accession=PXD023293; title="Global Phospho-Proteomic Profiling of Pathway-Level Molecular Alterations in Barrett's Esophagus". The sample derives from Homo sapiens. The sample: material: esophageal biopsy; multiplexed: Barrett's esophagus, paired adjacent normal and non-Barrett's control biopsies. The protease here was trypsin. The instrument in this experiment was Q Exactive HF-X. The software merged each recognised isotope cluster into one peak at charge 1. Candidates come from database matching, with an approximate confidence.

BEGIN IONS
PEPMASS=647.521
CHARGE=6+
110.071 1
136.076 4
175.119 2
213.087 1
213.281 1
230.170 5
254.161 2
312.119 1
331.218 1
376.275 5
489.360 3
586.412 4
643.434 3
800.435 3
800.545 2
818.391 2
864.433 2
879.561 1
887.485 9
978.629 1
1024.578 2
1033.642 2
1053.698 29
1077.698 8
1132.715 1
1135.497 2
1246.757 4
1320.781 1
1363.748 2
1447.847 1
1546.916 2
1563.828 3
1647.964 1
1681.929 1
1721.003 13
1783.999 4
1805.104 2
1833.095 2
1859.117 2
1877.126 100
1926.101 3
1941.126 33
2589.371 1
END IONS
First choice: (+229.16)-K(+229.16)TFPTVNPSTGEVIC(+57.02)QVAEGDK(+229.16)EDVDK(+229.16) (confidence 0.60); else another sequence or form (confidence 0.40)
Marked peaks:
230.170: whole tag
376.275: y1
1246.757: b7
1563.828: y10
1033.642: b5
1363.748: y8
1132.715: b6